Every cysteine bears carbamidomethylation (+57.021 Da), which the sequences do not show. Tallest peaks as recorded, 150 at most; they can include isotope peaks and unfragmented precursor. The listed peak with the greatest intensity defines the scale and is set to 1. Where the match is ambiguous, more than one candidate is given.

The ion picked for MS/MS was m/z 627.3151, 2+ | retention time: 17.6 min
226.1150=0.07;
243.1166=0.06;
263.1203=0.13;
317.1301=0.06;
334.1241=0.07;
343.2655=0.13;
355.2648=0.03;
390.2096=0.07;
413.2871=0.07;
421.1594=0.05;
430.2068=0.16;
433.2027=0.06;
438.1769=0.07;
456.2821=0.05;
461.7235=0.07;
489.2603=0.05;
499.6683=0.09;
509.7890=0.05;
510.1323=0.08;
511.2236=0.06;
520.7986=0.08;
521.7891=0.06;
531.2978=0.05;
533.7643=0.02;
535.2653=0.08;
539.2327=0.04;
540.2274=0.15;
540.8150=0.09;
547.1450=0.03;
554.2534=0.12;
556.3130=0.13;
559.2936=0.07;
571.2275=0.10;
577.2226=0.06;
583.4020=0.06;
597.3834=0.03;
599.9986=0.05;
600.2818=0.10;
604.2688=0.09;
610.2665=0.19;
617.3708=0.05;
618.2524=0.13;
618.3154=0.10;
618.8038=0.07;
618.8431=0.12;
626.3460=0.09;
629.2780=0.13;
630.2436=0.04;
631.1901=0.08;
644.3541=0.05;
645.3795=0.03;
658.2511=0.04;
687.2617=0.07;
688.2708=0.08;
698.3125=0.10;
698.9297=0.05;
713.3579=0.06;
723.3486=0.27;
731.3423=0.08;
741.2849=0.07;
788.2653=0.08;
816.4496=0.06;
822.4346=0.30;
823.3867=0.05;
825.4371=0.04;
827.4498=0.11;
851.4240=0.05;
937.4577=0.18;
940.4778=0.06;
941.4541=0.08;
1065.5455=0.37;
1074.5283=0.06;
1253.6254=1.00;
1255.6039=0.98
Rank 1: TSKDVIATCMK
Conf.: 99%
Mods: only the fixed ones; Formula: C51H92N14O18S2; Calculated monoisotopic mass: 1252.6155 Da; Precursor error: +0.1 ppm; Matched intensity: 36%; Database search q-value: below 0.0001; Source protein: Multifunctional fatty acid oxidation complex subunit alpha FadJ (fadJ, A0A0H3CEI3); Protein positions: 460-470; Species: Caulobacter vibrioides; Neutral mass: 1252.616 Da; Residues the ladder does not order: T1-S2, C9-M10
Ions assigned: 438.1769 (y3), 539.2327 (y4), 610.2665 (y5), 723.3486 (y6), 822.4346 (y7), 937.4577 (y8), 1065.5455 (y9), 644.3541 (b6), 816.4496 (b8), 554.2534 (b10^2+), 421.1594 (y3-17), 618.3154 (precursor-18^2+), 618.8038 (precursor-17^2+), 1253.6254 (precursor), 456.2821 (int KDVI)

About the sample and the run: The sample is from Caulobacter vibrioides NA1000. Experimental condition: strain: NA1000; medium: PYE. For digestion, trypsin was used. Instrument used: timsTOF Pro.